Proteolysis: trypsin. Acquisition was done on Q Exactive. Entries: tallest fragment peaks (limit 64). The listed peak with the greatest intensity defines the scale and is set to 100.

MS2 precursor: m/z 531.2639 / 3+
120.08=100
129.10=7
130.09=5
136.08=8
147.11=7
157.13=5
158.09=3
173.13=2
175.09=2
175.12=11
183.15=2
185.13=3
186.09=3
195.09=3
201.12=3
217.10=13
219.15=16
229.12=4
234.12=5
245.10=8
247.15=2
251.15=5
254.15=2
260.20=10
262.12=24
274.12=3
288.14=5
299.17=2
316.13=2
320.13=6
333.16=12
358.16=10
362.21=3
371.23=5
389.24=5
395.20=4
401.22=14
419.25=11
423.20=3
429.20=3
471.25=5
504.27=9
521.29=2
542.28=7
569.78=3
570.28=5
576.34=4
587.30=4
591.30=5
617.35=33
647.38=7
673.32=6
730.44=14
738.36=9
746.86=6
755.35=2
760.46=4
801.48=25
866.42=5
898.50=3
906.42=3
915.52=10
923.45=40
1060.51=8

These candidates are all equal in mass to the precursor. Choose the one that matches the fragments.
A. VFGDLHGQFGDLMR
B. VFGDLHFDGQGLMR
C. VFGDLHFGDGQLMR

Candidate A, VFGDLHGQFGDLMR. Counting the matched b and y ions gives 11 for A, 8 for B and 8 for C.

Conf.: 0.99
Interpreted peaks: {"120.08": "imm F", "158.09": "y1-NH3", "175.12": "y1", "186.09": "internal-GQ", "195.09": "internal-HG", "201.12": "internal-DL-CO", "219.15": "a2", "229.12": "internal-DL", "247.15": "b2", "251.15": "internal-LH", "320.13": "internal-FGD", "333.16": "internal-GQF", "419.25": "y3", "423.20": "internal-GDLH", "587.30": "y10²⁺", "591.30": "y5", "673.32": "y12²⁺", "738.36": "y6", "746.86": "y13²⁺", "866.42": "y7", "906.42": "y8-NH3", "923.45": "y8", "1060.51": "y9"}